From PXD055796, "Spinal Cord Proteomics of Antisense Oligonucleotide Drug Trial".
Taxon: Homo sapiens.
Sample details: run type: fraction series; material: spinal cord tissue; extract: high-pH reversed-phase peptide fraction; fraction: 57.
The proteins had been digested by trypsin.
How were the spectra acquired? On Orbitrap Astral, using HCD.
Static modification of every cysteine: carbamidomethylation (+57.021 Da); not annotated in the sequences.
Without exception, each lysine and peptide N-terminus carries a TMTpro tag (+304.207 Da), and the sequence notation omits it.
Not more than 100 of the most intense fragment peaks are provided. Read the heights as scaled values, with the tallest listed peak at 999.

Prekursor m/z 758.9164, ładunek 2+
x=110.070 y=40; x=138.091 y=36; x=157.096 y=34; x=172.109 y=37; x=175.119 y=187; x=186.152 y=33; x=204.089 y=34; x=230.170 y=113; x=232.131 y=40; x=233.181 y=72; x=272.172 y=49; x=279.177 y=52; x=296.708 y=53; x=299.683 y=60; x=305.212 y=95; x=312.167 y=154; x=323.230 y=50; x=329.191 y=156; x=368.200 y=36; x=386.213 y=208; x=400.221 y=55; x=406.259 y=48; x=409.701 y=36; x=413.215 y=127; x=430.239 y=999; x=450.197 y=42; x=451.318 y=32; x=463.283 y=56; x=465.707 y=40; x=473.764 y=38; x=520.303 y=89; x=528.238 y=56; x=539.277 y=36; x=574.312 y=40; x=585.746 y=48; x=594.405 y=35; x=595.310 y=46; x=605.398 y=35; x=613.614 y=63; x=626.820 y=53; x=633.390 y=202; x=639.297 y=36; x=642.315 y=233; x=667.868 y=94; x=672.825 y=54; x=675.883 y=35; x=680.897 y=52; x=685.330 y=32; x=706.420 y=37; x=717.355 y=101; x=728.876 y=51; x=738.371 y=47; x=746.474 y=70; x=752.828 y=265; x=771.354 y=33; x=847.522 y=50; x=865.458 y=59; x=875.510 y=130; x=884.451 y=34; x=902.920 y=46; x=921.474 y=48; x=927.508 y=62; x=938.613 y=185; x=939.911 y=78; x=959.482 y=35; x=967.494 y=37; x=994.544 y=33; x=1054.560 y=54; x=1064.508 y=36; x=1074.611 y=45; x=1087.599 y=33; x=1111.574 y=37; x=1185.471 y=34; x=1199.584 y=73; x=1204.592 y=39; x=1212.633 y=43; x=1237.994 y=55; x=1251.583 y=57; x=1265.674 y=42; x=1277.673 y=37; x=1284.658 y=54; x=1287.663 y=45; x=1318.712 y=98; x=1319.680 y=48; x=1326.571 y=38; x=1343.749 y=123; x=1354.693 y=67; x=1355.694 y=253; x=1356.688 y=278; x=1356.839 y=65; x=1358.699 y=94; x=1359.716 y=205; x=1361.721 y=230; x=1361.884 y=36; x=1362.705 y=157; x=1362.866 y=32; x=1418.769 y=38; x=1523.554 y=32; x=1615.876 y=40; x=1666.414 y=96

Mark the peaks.
175.119 is y_1, 305.212 is cleaved tag, 312.167 is y_3-NH3, 329.191 is y_3, 406.259 is b_1, 413.215 is y_4-NH3, 430.239 is y_4, 463.283 is b_2, 520.303 is b_3, 528.238 is y_5-NH3, 633.390 is b_4, 642.315 is y_6, 746.474 is b_5, 771.354 is y_7, 847.522 is a_6, 875.510 is b_6, 884.451 is y_8, 1054.560 is y_10, 1087.599 is b_8, 1111.574 is y_11

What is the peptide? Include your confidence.
TGGLIEPDTPGR (99%)

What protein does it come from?
Plectin (PLEC, Q15149), residues 4531 to 4542.

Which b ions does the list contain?
b1, b2, b3, b4, b5, b6 and b8.

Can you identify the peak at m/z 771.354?
m/z 771.354 is identified as y_7, representing the last 7 residues (EPDTPGR), charge 1+.